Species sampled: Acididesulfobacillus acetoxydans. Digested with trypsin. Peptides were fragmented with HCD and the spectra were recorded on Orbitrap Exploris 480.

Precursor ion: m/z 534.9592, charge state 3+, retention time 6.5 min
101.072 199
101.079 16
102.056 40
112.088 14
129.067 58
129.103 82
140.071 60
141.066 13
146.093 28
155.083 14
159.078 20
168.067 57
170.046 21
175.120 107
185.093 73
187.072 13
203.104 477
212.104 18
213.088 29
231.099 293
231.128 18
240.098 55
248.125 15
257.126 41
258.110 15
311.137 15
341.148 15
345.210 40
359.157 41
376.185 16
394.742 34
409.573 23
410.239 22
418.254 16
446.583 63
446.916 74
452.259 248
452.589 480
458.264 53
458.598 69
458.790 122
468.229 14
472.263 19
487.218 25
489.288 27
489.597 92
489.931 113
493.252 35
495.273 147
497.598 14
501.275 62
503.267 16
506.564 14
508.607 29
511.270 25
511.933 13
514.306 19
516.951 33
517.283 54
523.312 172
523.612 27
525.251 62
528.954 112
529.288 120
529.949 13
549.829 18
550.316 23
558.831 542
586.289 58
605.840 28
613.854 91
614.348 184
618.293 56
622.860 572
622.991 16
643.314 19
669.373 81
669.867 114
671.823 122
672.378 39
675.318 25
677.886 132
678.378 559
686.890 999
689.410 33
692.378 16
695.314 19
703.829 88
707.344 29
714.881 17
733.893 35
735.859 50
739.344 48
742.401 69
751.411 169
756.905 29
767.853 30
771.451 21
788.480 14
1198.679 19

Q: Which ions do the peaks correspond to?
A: imm Q = 101.072; imm E = 102.056; imm R-NH3 = 112.088; internal AS-H2O = 141.066; internal AS = 159.078; y1 = 175.120; a2 = 203.104; b2-H2O = 213.088; b2 = 231.099; internal EQ-H2O = 240.098; internal QQ = 257.126; internal EQ = 258.110; b3-H2O = 341.148; y6++ = 345.210; b3 = 359.157; y7++ = 394.742; y3 = 418.254; y12+++ = 458.264; y12+++ 13C = 458.598; y8++ = 458.790; y4-NH3 = 472.263; b4 = 487.218; y4 = 489.288; y13+++ = 501.275; y9-H2O++ = 514.306; y9++ = 523.312; precursor-H2O+++ = 528.954; precursor-NH3+++ = 529.288; y10-H2O++ = 549.829; y10-NH3++ = 550.316; y10++ = 558.831; y11-H2O++ = 613.854; y11-NH3++ = 614.348; y11++ = 622.860; y6-NH3 = 672.378; y12-H2O++ = 677.886; y12-NH3++ = 678.378; y12++ = 686.890; y6 = 689.410; b13++ = 714.881; y13-H2O++ = 742.401; y13++ = 751.411; y7-NH3 = 771.451; y7 = 788.480

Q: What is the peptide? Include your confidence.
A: TEQQAEKVSLASRR
Estimated confidence: confident
Next best: none